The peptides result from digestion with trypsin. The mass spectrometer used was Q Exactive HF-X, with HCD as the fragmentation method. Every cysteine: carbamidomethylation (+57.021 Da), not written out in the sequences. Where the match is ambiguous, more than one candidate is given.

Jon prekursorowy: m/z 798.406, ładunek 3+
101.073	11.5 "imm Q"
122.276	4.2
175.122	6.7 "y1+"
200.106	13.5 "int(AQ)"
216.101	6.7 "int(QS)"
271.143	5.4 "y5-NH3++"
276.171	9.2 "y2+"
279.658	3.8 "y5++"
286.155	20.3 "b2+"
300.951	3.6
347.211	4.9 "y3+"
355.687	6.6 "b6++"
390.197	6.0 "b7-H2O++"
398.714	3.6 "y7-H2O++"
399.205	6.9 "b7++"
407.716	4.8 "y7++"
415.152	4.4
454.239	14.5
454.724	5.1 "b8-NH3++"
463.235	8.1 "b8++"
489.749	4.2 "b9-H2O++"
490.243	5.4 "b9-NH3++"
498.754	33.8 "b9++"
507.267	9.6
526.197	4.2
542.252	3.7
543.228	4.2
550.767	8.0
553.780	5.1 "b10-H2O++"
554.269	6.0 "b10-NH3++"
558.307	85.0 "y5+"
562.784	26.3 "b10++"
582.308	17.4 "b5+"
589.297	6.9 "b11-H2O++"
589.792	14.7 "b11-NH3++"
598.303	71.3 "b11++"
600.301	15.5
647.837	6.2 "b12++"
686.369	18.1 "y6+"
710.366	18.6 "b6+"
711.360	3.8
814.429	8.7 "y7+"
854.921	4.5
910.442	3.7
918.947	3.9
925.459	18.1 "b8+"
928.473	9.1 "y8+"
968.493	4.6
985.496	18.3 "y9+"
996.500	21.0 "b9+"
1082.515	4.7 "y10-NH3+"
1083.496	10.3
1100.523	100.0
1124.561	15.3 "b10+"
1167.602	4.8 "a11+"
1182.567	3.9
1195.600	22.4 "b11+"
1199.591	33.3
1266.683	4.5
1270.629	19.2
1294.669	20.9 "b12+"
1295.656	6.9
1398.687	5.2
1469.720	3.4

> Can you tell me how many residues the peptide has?
Residue count: 22.

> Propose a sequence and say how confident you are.
REPAQQSQAQAVNGNQQPNATR, 0.99

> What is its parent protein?
Cell division protein SepF (sepF, A0A1D2LWH4, Brochothrix thermosphacta), residues 32 to 53.

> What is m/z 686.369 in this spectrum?
m/z 686.369 represents y6+, namely the last 6 residues (QPNATR), charge 1+.

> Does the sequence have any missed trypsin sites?
Count: 1. Location: after R1.

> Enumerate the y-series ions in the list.
y1, y2, y3, y5, y6, y7, y8 and y9.